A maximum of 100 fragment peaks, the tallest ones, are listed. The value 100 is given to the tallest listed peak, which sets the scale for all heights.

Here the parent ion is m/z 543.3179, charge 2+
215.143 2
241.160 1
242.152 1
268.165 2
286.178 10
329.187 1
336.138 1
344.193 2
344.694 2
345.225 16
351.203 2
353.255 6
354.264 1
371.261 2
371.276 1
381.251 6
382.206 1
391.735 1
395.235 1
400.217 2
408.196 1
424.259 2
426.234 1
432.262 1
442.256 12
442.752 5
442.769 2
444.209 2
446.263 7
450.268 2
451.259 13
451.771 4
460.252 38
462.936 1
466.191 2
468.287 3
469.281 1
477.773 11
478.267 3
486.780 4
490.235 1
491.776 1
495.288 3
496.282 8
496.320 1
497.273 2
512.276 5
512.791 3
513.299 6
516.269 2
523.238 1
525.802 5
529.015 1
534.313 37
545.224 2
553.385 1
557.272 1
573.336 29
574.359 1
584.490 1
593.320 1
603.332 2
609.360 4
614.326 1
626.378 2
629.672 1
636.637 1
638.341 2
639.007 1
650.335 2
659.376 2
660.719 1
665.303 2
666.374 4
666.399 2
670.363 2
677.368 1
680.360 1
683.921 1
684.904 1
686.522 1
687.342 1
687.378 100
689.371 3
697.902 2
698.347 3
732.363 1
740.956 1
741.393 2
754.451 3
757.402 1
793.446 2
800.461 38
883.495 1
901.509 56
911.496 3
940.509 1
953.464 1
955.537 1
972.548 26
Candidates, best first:
#1 LATLNIN[Deamidated]GLR: 99%
Mods: deamidation on N7
Chemical formula: C47H84N14O15
Calculated mass: 1084.6241 Da
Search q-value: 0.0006
Protein: Indoleamine 2,3-dioxygenase 1 (IDO1, F1N7C5)
Protein positions: 114-123
Species: Bos taurus
Precursor neutral mass: 1084.621 Da
What each peak is: b3-18 at 268.165, b3 at 286.178, y6^2 at 344.193, y3 at 345.225, b4-18 at 381.251, internal-ATLN at 400.217, y8-18^2 at 442.256, y8-17^2 at 442.752, y8^2 at 451.259, y4 at 460.252, y9-18^2 at 477.773, y9-17^2 at 478.267, y9^2 at 486.780, b5-18 at 495.288, b5-17 at 496.282, b5 at 513.299, p-18^2 at 534.313, y5 at 573.336, b6-17 at 609.360, y6 at 687.378, y7 at 800.461, y8-18 at 883.495, y8 at 901.509, y9 at 972.548

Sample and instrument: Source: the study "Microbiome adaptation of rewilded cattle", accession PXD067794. Species of origin: Bos taurus. Enzyme used for proteolysis: trypsin. Instrument used: timsTOF Pro.